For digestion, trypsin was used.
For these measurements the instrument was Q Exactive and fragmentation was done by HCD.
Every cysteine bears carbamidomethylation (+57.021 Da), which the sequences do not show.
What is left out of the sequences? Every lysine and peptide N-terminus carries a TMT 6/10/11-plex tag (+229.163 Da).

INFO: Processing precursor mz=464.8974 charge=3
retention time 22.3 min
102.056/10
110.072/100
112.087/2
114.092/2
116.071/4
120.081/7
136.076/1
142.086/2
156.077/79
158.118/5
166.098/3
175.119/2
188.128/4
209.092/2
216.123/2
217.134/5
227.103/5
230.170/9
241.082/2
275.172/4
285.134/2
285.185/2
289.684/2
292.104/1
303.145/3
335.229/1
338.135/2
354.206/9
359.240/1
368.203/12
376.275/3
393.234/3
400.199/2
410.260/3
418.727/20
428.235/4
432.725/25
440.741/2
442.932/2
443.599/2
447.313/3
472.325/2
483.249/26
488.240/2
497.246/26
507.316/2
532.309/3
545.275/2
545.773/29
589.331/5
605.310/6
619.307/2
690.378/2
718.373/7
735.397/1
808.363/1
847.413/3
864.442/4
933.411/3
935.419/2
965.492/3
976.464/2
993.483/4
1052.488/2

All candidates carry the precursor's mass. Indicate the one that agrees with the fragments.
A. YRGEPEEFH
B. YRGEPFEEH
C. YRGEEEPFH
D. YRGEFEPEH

The answer is C. Series b and y, matched ions: 8 for A, 6 for B, 13 for C and 6 for D.

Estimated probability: 99%
Marked peaks: 156.077 y1 | 303.145 y2 | 400.199 y3 | 393.234 b1 | 275.172 b2^2 | 735.397 b4 | 368.203 b4^2 | 864.442 b5 | 432.725 b5^2 | 993.483 b6 | 497.246 b6^2 | 545.773 b7^2 | 619.307 b8^2 | 285.134 y2-H2O | 532.309 b2-NH3 | 589.331 b3-NH3 | 718.373 b4-NH3 | 847.413 b5-NH3 | 976.464 b6-NH3 | 488.240 b6-H2O^2 | 965.492 a6 | 209.092 int(EP-H2O) | 227.103 int(EP) | 102.056 E immonium | 110.072 H immonium | 112.087 R-NH3 immonium | 120.081 F immonium | 136.076 Y immonium | 230.170 tag ion